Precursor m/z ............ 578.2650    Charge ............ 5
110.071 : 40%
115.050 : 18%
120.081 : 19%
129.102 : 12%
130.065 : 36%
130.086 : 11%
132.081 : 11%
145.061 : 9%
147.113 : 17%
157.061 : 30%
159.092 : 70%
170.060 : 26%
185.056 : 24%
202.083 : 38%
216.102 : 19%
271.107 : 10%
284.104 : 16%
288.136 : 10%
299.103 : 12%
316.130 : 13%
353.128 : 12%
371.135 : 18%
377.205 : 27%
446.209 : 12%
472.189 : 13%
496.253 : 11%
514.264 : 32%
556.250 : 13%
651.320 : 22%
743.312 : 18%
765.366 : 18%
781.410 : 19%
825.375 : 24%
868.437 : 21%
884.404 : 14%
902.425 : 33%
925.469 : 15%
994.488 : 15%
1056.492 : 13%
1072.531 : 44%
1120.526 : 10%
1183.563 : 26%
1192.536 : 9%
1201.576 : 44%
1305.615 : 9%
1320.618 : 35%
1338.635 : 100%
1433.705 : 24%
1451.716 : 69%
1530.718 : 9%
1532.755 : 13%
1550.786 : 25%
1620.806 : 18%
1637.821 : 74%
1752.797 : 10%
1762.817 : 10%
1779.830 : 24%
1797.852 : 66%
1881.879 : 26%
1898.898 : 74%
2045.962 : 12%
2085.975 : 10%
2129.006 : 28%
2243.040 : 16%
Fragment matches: none made
Leading candidate: not identified
Neutral mass: 2886.289 Da

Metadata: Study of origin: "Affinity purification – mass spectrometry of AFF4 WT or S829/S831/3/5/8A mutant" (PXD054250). In terms of species, the sample is from Homo sapiens. Recorded for this sample: strain: HEK293T; material: cells; treatment: insulin; dose: 100 nM; time: 30 min; extract: anti-FLAG immunoprecipitation. Digestion protease: trypsin. The data come from Orbitrap Fusion Lumos. Note that fragments of known charge are reported as if singly charged.